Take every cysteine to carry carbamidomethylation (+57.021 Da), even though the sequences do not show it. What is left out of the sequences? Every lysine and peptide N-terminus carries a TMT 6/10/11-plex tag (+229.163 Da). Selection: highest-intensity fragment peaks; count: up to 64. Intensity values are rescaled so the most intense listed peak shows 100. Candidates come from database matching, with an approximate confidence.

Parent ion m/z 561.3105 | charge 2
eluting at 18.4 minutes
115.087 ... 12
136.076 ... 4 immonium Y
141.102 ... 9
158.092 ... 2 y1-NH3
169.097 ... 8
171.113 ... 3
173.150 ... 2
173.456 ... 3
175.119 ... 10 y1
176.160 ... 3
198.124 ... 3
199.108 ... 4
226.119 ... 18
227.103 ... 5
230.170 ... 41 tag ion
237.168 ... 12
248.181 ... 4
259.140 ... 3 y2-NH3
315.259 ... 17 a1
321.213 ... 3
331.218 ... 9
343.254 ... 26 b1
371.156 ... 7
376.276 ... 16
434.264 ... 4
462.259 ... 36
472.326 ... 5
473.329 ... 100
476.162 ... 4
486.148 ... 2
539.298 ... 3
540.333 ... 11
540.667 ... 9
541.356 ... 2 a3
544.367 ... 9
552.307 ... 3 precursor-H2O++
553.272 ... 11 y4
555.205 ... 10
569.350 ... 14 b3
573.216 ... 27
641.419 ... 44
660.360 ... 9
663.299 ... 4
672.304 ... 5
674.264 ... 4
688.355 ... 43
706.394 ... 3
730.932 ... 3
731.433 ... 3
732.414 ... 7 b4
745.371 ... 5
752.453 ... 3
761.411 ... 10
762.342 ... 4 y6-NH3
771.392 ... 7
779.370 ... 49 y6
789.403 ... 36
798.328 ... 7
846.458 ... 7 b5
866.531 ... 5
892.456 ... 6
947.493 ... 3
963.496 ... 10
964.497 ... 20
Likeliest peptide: LPEYNTR
Confidence in the match: fairly high, 95%
Monoisotopic mass: 1120.6080 Da | Mass error: -1.4 ppm | Intensity explained: 26% | Taxon: Homo sapiens | Measured neutral mass: 1120.606 Da

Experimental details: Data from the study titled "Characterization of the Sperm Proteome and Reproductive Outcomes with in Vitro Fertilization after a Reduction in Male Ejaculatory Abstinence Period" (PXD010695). Origin (species): Homo sapiens. Conditions of this sample: material: sperm from semen; clinical group: normal. The digestion used trypsin. The fragmentation method was HCD, and the measurements were made on Orbitrap Fusion.